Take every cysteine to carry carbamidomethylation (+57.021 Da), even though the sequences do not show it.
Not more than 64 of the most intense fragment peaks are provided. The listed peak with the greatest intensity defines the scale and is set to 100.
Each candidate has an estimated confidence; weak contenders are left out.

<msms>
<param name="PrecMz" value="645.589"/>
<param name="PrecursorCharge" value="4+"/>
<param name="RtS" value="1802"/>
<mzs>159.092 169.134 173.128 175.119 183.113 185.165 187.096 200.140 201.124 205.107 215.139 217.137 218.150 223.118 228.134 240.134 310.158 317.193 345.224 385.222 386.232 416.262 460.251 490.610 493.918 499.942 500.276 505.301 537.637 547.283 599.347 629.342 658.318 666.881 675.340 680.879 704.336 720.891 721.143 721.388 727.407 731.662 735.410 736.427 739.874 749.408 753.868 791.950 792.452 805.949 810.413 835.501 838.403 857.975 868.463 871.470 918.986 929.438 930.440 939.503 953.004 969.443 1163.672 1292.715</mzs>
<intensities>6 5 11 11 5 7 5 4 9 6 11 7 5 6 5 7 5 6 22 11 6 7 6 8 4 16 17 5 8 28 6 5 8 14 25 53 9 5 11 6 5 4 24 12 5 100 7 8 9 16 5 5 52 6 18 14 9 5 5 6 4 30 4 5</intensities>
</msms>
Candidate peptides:
#1 LVAQCRTRVLYHLMYQSDLGR | 99%
Chemical formula: C112H183N35O31S2 | Calculated monoisotopic mass: 2578.3261 Da | Cleavages seen: 10 of 20 | Observed mass: 2578.327 Da | Stretches of unproven order: L1-L10, L19-G20
Marked peaks:
* 175.119 = y1
* 185.165 = a2
* 345.224 = y3
* 460.251 = y4
* 499.942 = b12+++
* 500.276 = b12+++ isotope
* 537.637 = b13+++
* 547.283 = y5
* 599.347 = b10++
* 658.318 = y6-NH3
* 675.340 = y6
* 680.879 = b11++
* 749.408 = b12++
* 805.949 = b13++
* 838.403 = y7
* 871.470 = b14++
* 953.004 = b15++
* 969.443 = y8

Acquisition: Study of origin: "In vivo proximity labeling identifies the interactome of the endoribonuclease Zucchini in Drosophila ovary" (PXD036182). The sample analysed here came from Drosophila melanogaster. Sample details: material: ovary; genotype: transgenic Zucchini-TurboID; treatment: bait: Zucchini-TurboID; extract: streptavidin-enriched biotinylated peptides. The digesting enzyme was trypsin. For these measurements the instrument was Orbitrap Eclipse and fragmentation was done by HCD.